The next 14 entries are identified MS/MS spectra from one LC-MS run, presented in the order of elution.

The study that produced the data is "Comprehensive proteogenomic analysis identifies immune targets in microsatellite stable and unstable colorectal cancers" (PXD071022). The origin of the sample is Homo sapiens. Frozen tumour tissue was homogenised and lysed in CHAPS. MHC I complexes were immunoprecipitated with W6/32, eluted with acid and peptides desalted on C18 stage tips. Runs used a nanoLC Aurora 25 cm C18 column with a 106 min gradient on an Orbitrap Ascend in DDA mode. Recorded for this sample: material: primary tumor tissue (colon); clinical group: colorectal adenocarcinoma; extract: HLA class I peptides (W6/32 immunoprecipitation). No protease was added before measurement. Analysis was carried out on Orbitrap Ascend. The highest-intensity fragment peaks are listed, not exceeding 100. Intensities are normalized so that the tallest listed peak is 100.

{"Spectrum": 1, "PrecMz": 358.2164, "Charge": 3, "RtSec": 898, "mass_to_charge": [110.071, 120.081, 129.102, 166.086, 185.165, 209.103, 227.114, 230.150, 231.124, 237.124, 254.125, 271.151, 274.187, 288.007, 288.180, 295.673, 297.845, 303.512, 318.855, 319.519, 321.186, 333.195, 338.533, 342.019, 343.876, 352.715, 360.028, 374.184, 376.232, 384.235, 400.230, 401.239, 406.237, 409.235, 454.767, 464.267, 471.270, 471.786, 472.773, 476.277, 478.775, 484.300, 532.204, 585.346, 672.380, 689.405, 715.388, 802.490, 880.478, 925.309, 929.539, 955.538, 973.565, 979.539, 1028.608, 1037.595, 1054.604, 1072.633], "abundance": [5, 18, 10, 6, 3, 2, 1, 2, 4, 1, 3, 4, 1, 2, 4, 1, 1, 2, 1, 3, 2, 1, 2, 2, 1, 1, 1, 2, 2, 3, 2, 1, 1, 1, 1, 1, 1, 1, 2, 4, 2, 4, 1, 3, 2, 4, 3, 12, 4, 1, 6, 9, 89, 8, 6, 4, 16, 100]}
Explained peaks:
274.187	y2 +RV
689.405	y6
802.490	y7 +I
271.151	b2 +NR
384.235	b3 +I
471.270	b4 +S
400.230	b7++ +TAR
484.300	y4-NH3
585.346	y5-NH3
672.380	y6-NH3
254.125	b2-NH3
1072.633	precursor
Likeliest peptide: NRISTARRV
Certainty: fairly confident
Mass error: +1.2 ppm; Species: Homo sapiens

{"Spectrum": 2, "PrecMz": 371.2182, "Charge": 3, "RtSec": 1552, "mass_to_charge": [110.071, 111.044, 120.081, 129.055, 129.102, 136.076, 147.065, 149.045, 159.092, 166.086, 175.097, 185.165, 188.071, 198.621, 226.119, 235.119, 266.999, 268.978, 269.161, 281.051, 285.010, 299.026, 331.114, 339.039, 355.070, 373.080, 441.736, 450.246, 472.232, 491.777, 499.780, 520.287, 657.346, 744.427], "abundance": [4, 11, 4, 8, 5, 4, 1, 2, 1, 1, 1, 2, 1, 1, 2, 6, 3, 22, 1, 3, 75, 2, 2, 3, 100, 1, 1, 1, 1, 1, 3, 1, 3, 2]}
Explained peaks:
166.086	y1 +F
520.287	y4 +RPT
657.346	y5 +H
450.246	y7++ +NK
499.780	y8++ +V
441.736	y7-NH3++
185.165	a2
110.071	imm. H
120.081	imm. F
Likeliest peptide: LVNKHRPTF
Certainty: fairly confident
Mass error: +2.7 ppm; Species: Homo sapiens

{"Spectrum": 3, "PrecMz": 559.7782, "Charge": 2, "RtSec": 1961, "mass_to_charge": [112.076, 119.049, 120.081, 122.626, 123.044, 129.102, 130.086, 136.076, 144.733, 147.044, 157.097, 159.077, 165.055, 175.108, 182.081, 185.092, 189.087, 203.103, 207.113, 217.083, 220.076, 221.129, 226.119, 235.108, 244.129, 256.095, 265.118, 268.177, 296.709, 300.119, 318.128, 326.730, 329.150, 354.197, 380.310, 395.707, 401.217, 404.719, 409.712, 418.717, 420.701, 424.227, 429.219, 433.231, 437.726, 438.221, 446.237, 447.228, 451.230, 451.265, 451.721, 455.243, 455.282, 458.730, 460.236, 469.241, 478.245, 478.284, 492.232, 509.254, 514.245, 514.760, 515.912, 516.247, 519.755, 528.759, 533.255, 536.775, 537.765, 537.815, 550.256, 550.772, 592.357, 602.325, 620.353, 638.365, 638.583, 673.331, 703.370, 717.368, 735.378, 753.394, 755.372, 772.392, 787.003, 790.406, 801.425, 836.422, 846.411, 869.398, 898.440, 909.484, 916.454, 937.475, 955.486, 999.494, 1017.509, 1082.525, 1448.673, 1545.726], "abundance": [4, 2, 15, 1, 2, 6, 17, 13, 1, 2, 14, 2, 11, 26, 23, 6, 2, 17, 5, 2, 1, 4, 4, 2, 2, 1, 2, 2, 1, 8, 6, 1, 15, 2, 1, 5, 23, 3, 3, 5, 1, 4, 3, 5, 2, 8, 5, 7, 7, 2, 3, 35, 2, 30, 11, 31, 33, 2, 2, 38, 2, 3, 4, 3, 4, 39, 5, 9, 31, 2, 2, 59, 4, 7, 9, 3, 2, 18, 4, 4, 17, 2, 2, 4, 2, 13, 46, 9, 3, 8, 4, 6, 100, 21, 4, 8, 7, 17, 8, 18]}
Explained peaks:
182.081	y1 +Y
329.150	y2 +F
673.331	y5 +RTS
801.425	y6 +K
401.217	y6++
916.454	y7 +D
458.730	y7++
1017.509	y8 +T
509.254	y8++
203.103	b2 +TT
318.128	b3 +D
602.325	b5 +KR
703.370	b6 +T
790.406	b7 +S
395.707	b7++
937.475	b8 +F
469.241	b8++
898.440	y7-H2O
999.494	y8-H2O
185.092	b2-H2O
300.119	b3-H2O
772.392	b7-H2O
460.236	b8-H2O++
175.108	a2
909.484	a8
550.772	precursor-H2O++
189.087	internal-TS
207.113	internal-SF-CO
217.083	internal-TD
235.108	internal-SF
244.129	internal-DK
120.081	imm. F
136.076	imm. Y
Likeliest peptide: TTDKRTSFY
Certainty: confident
Mass error: +1.3 ppm; Species: Homo sapiens

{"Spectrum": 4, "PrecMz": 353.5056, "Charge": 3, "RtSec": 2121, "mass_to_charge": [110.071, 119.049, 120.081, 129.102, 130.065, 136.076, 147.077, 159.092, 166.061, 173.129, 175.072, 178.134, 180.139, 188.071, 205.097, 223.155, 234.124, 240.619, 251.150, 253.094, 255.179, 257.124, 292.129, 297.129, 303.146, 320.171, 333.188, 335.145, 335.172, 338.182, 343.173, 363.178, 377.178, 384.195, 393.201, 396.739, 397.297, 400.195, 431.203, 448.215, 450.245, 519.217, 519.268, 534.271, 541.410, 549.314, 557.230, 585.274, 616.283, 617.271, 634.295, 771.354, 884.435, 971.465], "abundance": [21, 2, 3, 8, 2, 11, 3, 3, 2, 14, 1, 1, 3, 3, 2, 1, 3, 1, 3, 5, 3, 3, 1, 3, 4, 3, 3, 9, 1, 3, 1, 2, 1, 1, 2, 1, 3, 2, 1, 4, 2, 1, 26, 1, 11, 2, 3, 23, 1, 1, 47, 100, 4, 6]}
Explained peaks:
205.097	y1 +W
292.129	y2 +S
519.268	y4 +AR
634.295	y5 +D
771.354	y6 +H
884.435	y7 +I
971.465	y8 +S
175.072	b2 +SS
384.195	b7++
431.203	y3-NH3
616.283	y5-H2O
617.271	y5-NH3
377.178	y6-H2O++
147.077	a2
223.155	internal-IH-CO
251.150	internal-IH
253.094	internal-HD
320.171	internal-SIH-H2O
338.182	internal-SIH
343.173	internal-DAR
110.071	imm. H
159.092	imm. W
Likeliest peptide: SSIHDARSW
Certainty: confident
Mass error: +0.8 ppm; Species: Homo sapiens

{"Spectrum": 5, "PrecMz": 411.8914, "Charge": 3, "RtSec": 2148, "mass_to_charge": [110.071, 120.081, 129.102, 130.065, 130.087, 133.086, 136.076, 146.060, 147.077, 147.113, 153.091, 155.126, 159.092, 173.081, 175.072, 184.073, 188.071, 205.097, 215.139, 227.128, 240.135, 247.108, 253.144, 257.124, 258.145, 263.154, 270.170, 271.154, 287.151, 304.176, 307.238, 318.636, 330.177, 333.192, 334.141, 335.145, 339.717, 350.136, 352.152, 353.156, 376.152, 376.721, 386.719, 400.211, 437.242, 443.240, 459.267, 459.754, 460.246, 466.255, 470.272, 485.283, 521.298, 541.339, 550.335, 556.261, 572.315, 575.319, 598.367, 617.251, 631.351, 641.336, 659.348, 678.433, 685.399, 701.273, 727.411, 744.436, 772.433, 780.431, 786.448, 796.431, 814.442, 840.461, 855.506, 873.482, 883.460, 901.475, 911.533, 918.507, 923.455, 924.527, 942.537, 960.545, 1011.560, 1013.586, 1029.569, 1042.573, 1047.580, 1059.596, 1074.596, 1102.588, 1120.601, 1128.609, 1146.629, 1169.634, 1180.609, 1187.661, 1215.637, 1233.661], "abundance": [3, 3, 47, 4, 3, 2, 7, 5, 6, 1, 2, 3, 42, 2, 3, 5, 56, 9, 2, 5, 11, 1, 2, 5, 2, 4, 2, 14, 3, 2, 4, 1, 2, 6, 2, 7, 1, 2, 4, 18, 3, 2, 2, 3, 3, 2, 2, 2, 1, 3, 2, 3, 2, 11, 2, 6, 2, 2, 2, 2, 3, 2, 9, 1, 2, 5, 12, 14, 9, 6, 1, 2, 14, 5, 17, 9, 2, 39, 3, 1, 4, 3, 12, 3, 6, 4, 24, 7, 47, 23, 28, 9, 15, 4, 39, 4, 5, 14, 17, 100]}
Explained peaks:
205.097	y1 +W
333.192	y2 +K
575.319	y4 +LE
466.255	y7++ +RAE
1059.596	y8 +K
1146.629	y9 +S
175.072	b2 +SS
459.267	b4 +KR
659.348	b6 +AE
330.177	b6++
772.433	b7 +L
386.719	b7++
901.475	b8 +E
1029.569	b9 +K
1042.573	y8-NH3
521.298	y8-H2O++
1128.609	y9-H2O
641.336	b6-H2O
883.460	b8-H2O
1011.560	b9-H2O
147.077	a2
631.351	a6
744.436	a7
873.482	a8
1233.661	precursor
470.272	internal-RAEL
485.283	internal-KRAE
159.092	imm. W
Likeliest peptide: SSKRAELEKW
Certainty: confident
Mass error: +0.8 ppm; Species: Homo sapiens
Looks chimeric with: FRHDKRVYL/3 at m/z 411.90, with b2 304.176, y4 550.335, b4 556.261, y5 678.433, b6 840.461, b8 1102.588

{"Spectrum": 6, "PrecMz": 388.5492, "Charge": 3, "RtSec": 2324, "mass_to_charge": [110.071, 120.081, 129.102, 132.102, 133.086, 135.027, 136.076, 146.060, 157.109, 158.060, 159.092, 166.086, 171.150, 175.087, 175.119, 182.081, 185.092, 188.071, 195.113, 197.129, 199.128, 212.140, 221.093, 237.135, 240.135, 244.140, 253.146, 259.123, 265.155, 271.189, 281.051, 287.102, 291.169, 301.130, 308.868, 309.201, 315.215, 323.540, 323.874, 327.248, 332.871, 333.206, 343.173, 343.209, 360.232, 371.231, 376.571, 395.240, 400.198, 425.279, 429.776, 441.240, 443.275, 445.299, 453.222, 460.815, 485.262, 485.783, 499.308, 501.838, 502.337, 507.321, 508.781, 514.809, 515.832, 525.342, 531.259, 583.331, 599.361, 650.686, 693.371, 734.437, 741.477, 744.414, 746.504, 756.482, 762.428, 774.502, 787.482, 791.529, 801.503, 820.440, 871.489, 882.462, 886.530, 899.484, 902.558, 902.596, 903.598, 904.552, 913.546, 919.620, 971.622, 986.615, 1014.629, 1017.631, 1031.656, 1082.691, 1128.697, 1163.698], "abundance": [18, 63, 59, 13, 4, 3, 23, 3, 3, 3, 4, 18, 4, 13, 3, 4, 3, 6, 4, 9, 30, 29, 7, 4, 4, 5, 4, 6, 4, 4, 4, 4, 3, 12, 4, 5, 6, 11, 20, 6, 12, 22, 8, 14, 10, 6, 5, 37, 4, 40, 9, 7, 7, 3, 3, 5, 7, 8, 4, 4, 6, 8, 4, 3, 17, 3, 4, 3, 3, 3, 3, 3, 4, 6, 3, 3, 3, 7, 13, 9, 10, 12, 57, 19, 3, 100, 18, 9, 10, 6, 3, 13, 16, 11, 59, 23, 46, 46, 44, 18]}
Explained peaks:
166.086	y1 +F
265.155	y2 +V
693.371	y5 +KYH
244.140	b2 +RS
343.209	b3 +V
599.361	b5 +QK
762.428	b6 +Y
899.484	b7 +H
744.414	b6-H2O
882.462	b7-NH3
441.240	b7-H2O++
315.215	a3
871.489	a7
400.198	internal-YHV
110.071	imm. H
120.081	imm. F
136.076	imm. Y
Likeliest peptide: RSVQKYHVF
Certainty: confident
Mass error: +0.9 ppm; Species: Homo sapiens

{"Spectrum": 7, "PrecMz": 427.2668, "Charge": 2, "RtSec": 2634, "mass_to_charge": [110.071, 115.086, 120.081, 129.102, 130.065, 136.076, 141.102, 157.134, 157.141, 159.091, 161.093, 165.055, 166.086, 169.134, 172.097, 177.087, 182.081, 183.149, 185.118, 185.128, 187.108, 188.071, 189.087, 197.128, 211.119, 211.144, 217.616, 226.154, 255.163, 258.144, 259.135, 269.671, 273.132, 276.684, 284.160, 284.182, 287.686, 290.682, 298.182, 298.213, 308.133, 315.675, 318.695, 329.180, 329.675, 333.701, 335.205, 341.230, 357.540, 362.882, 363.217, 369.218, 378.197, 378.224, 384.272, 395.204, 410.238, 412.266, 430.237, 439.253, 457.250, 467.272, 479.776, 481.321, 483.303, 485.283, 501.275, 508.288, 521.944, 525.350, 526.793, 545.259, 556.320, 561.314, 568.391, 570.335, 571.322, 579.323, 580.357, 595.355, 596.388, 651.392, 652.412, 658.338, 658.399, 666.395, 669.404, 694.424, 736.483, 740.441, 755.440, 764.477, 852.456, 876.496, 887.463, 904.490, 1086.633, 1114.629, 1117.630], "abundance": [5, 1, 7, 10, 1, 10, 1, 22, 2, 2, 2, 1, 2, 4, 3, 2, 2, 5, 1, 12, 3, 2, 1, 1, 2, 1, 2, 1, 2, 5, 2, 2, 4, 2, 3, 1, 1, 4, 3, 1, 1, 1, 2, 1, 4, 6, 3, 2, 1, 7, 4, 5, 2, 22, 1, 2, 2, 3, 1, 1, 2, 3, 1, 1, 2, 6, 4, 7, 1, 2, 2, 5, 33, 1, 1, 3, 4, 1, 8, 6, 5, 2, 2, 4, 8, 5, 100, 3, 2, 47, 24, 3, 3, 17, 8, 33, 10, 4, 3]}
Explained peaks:
161.093	y2 +AA
258.144	y3 +P
329.180	y4 +A
485.283	y5 +R
556.320	y6 +A
669.404	y7 +L
335.205	y7++
740.441	y8 +A
185.128	b2 +LA
298.213	b3 +L
525.350	b5 +AR
596.388	b6 +A
764.477	b8 +PA
157.134	a2
568.391	a6
736.483	a8
341.230	internal-LAR
412.266	internal-ALAR
Likeliest peptide: LALARAPAA
Certainty: confident
Mass error: +1.1 ppm; Species: Homo sapiens

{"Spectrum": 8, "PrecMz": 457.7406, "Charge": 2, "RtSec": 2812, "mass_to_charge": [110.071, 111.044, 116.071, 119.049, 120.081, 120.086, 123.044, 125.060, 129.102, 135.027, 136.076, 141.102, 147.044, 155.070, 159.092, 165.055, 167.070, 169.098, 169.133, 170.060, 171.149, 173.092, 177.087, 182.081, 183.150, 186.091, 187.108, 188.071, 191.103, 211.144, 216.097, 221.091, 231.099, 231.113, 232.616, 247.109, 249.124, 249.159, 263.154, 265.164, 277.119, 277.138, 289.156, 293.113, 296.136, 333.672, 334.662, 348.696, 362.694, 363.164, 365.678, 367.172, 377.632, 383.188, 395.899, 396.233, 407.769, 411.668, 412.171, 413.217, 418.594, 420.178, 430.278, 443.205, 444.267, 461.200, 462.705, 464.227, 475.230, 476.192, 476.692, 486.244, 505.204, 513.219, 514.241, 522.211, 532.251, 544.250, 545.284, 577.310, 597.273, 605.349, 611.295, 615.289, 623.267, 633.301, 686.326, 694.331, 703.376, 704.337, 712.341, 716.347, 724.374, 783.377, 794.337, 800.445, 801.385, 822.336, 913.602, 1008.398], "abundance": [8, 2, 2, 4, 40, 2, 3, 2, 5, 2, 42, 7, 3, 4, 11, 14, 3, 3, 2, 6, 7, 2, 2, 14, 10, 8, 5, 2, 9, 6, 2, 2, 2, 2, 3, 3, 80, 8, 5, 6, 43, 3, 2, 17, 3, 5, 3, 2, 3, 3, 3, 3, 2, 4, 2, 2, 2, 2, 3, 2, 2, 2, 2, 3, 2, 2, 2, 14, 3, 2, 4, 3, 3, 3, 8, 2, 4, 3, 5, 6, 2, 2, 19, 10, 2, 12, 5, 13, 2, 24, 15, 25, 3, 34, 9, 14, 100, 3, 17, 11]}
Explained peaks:
191.103	y2 +TA
475.230	y4 +HF
532.251	y5 +G
633.301	y6 +T
704.337	y7 +A
801.385	y8 +P
211.144	b2 +LP
577.310	b6
289.156	b6++
724.374	b7 +F
362.694	b7++
413.217	b8++ +T
173.092	y2-H2O
514.241	y5-H2O
615.289	y6-H2O
686.326	y7-H2O
783.377	y8-H2O
183.150	a2
296.136	internal-TGH
367.172	internal-ATGH
443.205	internal-TGHF
464.227	internal-PATGH
611.295	internal-PATGHF
110.071	imm. H
120.081	imm. F
Likeliest peptide: LPATGHFTA
Certainty: confident
Mass error: +1.0 ppm; Species: Homo sapiens

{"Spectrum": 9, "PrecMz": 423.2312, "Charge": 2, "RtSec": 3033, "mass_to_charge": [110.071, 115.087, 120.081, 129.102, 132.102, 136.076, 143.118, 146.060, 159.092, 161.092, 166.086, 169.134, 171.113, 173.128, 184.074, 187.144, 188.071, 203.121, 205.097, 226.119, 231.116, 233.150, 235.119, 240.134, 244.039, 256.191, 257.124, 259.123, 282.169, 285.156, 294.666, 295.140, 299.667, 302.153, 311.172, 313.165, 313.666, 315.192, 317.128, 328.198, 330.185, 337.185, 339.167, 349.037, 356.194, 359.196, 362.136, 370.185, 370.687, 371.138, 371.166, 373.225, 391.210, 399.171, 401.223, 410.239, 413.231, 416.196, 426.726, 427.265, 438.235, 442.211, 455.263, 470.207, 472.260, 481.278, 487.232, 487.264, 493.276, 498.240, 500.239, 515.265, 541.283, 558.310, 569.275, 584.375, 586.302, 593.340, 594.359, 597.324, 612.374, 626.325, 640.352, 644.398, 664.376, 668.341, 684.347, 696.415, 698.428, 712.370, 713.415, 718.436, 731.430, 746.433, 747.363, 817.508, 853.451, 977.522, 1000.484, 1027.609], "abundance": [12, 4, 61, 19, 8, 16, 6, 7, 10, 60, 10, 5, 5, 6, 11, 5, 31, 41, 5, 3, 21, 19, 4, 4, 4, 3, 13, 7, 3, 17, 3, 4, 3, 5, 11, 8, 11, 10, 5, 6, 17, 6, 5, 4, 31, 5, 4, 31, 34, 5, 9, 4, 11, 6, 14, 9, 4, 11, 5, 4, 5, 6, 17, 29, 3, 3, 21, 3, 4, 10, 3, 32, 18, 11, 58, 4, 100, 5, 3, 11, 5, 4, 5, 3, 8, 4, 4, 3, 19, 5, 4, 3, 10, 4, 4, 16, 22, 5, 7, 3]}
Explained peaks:
161.092	y2 +AA
231.116	b2 +MV
330.185	b3 +V
401.223	b4 +A
515.265	b5 +N
586.302	b6 +A
498.240	b5-NH3
569.275	b6-NH3
668.341	b7-NH3
203.121	a2
373.225	a4
558.310	a6
257.124	internal-ANA
285.156	internal-VAN
356.194	internal-VANA
Likeliest peptide: MVVANAVAA
Certainty: confident
Mass error: +0.2 ppm

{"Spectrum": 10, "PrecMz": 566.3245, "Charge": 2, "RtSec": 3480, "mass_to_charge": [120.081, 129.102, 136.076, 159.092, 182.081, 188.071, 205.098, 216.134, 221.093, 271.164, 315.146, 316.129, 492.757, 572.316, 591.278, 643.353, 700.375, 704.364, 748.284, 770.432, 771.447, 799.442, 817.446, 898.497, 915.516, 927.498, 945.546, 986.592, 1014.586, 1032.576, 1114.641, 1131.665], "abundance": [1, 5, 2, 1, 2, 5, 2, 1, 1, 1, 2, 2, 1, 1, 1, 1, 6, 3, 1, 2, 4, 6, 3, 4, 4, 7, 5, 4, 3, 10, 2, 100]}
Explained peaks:
205.098	y1 +W
591.278	y4 +KEE
704.364	y5 +L
817.446	y6 +I
945.546	y7 +K
1032.576	y8 +S
316.129	y2-H2O
799.442	y6-H2O
159.092	imm. W
Likeliest peptide: VSKILKEEW
Certainty: confident
Mass error: +0.8 ppm; Species: Homo sapiens

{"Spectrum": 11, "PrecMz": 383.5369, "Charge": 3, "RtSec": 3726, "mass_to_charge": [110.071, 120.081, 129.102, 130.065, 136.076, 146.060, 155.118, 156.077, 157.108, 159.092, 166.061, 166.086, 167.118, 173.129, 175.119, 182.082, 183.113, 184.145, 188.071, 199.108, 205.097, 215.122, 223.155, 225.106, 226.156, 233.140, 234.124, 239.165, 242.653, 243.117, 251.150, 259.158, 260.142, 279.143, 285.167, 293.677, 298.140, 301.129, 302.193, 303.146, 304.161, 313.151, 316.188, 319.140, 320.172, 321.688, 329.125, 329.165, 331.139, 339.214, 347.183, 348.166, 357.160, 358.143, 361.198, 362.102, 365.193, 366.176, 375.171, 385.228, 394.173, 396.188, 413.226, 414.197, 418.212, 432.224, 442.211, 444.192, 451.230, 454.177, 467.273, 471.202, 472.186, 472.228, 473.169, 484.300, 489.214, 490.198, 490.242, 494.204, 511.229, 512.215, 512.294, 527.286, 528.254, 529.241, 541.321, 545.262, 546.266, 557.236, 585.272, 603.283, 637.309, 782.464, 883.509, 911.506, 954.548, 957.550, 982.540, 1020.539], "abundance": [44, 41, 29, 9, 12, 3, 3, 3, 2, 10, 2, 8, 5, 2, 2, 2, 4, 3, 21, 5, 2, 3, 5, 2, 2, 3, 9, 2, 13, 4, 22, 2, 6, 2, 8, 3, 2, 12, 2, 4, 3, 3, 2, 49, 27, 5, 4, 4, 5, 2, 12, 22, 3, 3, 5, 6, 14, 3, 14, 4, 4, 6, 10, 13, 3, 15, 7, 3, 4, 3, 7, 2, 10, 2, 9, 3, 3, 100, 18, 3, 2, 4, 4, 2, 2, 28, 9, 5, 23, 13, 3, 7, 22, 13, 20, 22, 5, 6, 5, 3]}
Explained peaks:
205.097	y1 +W
361.198	y2 +R
490.242	y3 +E
637.309	y4 +F
1020.539	y7 +RQV
285.167	b3 +GAR
413.226	b4 +Q
512.294	b5 +V
472.228	y3-H2O
385.228	a4
484.300	a5
120.081	imm. F
159.092	imm. W
Likeliest peptide: GARQVFERW
Certainty: fairly confident
Mass error: +0.2 ppm; Species: Homo sapiens

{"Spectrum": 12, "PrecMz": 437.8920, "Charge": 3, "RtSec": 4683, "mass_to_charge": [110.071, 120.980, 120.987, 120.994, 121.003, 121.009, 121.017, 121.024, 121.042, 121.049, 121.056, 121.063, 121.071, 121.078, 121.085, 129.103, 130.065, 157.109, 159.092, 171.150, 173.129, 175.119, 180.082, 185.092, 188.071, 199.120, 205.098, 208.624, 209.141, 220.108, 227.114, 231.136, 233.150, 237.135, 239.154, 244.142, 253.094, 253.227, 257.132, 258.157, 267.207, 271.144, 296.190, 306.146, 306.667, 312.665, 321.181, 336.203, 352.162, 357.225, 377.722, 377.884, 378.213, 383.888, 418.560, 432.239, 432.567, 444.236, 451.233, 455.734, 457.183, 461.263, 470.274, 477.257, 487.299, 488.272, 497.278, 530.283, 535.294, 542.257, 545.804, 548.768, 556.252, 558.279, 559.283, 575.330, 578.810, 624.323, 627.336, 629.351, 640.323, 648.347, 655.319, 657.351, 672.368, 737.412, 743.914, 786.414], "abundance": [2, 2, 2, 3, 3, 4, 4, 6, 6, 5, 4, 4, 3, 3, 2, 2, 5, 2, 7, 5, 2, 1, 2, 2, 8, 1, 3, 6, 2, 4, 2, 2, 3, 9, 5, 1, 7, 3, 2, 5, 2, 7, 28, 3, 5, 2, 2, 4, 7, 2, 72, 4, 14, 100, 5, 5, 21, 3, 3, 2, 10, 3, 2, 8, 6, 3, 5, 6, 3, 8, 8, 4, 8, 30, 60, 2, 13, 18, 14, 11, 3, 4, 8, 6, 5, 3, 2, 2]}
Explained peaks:
205.098	y1 +W
457.183	y3 +HD
556.252	y4 +V
655.319	y5 +V
258.157	b2 +RT
444.236	b3 +W
558.279	b4 +N
657.351	b5 +V
121.071	b2-NH3++
640.323	b5-NH3
530.283	a4
629.351	a5
110.071	imm. H
159.092	imm. W
Likeliest peptide: RTWNVVVHDW
Certainty: fairly confident
Mass error: +1.6 ppm

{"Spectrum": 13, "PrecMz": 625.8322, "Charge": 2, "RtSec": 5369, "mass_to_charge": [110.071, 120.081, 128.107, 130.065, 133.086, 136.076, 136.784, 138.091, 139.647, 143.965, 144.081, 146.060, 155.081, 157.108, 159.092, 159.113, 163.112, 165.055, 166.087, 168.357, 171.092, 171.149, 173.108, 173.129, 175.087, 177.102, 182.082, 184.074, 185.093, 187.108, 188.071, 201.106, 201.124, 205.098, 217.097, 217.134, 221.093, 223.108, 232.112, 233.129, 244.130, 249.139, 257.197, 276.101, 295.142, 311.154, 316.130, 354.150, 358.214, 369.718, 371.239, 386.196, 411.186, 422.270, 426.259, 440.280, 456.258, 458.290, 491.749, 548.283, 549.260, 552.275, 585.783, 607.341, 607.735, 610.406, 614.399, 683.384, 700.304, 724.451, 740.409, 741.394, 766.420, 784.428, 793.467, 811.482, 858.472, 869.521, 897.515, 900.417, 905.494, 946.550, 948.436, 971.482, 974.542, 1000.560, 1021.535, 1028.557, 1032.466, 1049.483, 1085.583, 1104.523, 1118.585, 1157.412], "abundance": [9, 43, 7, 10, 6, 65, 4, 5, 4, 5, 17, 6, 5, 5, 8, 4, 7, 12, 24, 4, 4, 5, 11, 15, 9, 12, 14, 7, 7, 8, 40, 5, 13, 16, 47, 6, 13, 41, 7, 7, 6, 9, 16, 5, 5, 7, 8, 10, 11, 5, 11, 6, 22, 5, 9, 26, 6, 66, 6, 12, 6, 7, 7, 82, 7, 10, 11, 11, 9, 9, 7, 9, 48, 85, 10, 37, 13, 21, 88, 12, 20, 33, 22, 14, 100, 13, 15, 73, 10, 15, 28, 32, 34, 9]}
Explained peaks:
166.087	y1 +F
223.108	y2 +G
354.150	y3 +M
371.239	b3 +RTL
683.384	b6 +PTN
784.428	b7 +T
897.515	b8 +L
1028.557	b9 +M
1085.583	b10 +G
205.098	y2-H2O
766.420	b7-H2O
869.521	a8
1000.560	a9
120.081	imm. F
Likeliest peptide: RTLPTNTLMGF
Certainty: confident
Mass error: +0.8 ppm; Species: Homo sapiens

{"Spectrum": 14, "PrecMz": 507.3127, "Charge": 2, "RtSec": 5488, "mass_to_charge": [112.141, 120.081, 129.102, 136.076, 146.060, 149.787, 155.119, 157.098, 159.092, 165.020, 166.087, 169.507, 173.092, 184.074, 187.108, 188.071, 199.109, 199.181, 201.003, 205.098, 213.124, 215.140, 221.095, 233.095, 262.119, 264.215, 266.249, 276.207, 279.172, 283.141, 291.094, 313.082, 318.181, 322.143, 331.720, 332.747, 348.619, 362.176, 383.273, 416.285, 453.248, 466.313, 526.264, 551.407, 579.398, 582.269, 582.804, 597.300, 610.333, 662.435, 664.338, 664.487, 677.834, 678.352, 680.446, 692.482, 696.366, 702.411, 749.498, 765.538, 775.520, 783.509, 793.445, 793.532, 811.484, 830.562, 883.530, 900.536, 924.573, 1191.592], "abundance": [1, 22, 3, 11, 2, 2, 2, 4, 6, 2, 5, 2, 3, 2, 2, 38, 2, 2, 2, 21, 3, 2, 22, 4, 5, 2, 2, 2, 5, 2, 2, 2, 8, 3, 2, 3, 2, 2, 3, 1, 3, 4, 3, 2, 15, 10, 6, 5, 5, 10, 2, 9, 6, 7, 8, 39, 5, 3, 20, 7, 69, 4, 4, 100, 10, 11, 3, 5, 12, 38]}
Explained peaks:
221.095	y2 +MA
322.143	y3 +T
900.536	y8
466.313	b4
579.398	b5 +L
692.482	b6 +L
793.532	b7 +T
924.573	b8 +M
775.520	b7-H2O
551.407	a5
664.487	a6
765.538	a7
215.140	internal-LT
233.095	internal-TM
680.446	internal-PRVLLT
Likeliest peptide: LPRVLLTMA
Certainty: confident
Mass error: +0.5 ppm; Species: Homo sapiens